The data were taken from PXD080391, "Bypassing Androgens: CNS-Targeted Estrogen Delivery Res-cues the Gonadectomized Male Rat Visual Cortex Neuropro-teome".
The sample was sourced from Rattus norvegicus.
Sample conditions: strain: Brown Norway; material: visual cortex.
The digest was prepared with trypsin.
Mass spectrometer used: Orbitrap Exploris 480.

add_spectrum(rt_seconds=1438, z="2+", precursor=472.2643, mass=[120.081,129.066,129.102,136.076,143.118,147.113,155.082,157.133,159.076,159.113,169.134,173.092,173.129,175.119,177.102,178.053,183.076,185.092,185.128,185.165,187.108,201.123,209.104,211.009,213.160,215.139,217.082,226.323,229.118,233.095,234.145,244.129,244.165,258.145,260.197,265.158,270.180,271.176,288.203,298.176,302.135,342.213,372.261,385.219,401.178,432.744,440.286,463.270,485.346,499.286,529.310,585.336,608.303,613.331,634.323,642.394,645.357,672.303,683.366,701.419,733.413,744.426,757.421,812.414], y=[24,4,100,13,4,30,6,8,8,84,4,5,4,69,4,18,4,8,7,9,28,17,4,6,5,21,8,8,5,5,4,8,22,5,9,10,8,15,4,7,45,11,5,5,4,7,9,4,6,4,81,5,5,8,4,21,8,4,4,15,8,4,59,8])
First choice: SVDIPKER, 90%
Elemental formula: C40H70N12O14
Monoisotopic mass: 942.5134 Da
Precursor error: +0.6 ppm
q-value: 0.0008
Protein's organism: Rattus norvegicus
Order not shown by the fragments: S1-V2, P5-E7
Annotated peaks: y1 = 175.12, y4 = 529.31, y4(2+) = 265.16, y5 = 642.39, y6 = 757.42, b2 = 187.11, b3 = 302.14, a2 = 159.11, internal DI-CO = 201.12, internal DI = 229.12, internal KE = 258.15